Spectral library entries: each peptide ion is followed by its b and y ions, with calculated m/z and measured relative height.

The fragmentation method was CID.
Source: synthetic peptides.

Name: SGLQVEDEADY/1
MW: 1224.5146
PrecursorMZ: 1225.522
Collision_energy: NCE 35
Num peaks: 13
386.203 2 b(4)+
485.272 7 b(5)+
497.188 2 y(4)+
612.215 2 y(5)+
614.314 12 b(6)+
729.341 15 b(7)+
741.257 9 y(6)+
840.326 33 y(7)+
858.384 33 b(8)+
929.421 61 b(9)+
968.384 5 y(8)+
1044.448 100 b(10)+
1081.468 3 y(9)+

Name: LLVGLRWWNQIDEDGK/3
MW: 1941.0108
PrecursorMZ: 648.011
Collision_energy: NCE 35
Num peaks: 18
227.175 6 b(2)+
326.244 2 b(3)+
448.204 1 y(4)+
512.808 2 b(8)++
563.231 7 y(5)+
569.830 1 b(9)++
633.859 7 b(10)++
676.315 5 y(6)+
690.401 3 b(11)++
723.842 5 y(11)++
747.914 1 b(12)++
780.384 5 y(12)++
804.373 2 y(7)+
808.894 32 y(13)++
858.429 100 y(14)++
869.949 3 b(14)++
914.971 5 y(15)++
918.416 2 y(8)+

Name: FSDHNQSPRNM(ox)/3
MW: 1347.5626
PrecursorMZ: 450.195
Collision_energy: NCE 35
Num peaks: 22
166.053 2 y(1)+
235.108 8 b(2)+
267.129 12 y(4)++
280.096 1 y(2)+
301.122 2 b(5)++
310.645 4 y(5)++
365.151 14 b(6)++
374.674 2 y(6)++
408.667 47 b(7)++
431.695 10 y(7)++
436.197 2 y(3)+
487.194 2 b(4)+
500.225 1 y(8)++
533.250 100 y(4)+
535.244 7 b(9)++
557.738 27 y(9)++
592.266 17 b(10)++
601.237 39 b(5)+
620.282 14 y(5)+
729.295 3 b(6)+
748.341 1 y(6)+
816.327 4 b(7)+

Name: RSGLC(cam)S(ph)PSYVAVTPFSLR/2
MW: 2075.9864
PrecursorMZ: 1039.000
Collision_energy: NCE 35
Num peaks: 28
375.235 3 y(3)+
414.246 2 b(4)+
495.293 3 y(9)++
522.303 2 y(4)+
574.277 5 b(5)+
594.249 2 b(10)++
619.356 24 y(5)+
620.340 6 y(11)++
720.404 39 y(6)+
741.275 6 b(6)+
819.472 13 y(7)+
838.328 1 b(7)+
888.923 2 y(15)++
890.509 34 y(8)+
895.403 3 b(16)++
917.434 3 y(16)++
925.360 9 b(8)+
960.950 7 y(17)++
1152.641 11 y(10)+
1187.491 10 b(10)+
1258.529 7 b(11)+
1336.726 100 y(12)+
1357.597 28 b(12)+
1458.645 2 b(13)+
1503.724 2 y(13)+
1663.755 2 y(14)+
1833.860 19 y(16)+
1902.882 2 b(17)+

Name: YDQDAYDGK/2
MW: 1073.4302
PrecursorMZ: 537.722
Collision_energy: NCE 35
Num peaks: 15
204.134 14 y(2)+
279.098 18 b(2)+
319.161 73 y(3)+
398.677 9 y(7)++
407.156 64 b(3)+
456.191 18 y(8)++
482.225 23 y(4)+
522.183 18 b(4)+
553.262 14 y(5)+
593.220 9 b(5)+
668.289 100 y(6)+
756.284 50 b(6)+
796.347 41 y(7)+
871.310 9 b(7)+
911.374 23 y(8)+

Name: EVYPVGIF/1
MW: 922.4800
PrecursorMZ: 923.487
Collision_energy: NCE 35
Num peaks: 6
489.234 2 b(4)+
532.313 85 y(5)+
588.303 6 b(5)+
645.324 11 b(6)+
695.376 35 y(6)+
758.408 100 b(7)+